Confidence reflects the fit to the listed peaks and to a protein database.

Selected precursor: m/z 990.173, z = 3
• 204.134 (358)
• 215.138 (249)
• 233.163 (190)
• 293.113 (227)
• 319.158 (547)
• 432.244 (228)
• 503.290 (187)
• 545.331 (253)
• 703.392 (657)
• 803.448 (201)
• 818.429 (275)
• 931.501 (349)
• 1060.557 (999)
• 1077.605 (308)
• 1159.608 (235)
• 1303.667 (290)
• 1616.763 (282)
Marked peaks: {"y2": 204.134, "y3": 319.158, "y4": 432.244, "y5": 545.331, "y7": 703.392, "y8": 818.429, "y9": 931.501, "y10": 1060.557, "y11": 1159.608, "y13": 1303.667, "internal TL": 215.138, "internal YE": 293.113}
Best hit: TTLFNLLTGVYEPSEGSVELDGTLLN(deam)GK
Chance of being right: 90%
Elemental formula: C132H210N30O47 | Share of listed intensity explained: 80% | Bond coverage: 10 of 27 | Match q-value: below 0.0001 | Stretches of unproven order: T1-E15, G16-S17, G22-T23, G27-K28

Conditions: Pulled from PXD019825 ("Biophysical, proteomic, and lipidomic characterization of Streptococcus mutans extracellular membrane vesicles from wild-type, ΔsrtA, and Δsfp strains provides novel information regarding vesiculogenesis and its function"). The sample under study is from Streptococcus mutans serotype C. Recorded for this sample: material: cytoplasmic membrane; medium: Terleckyj defined medium; genotype: srtA deletion. Protein cleavage by trypsin. Spectra from Q Exactive HF.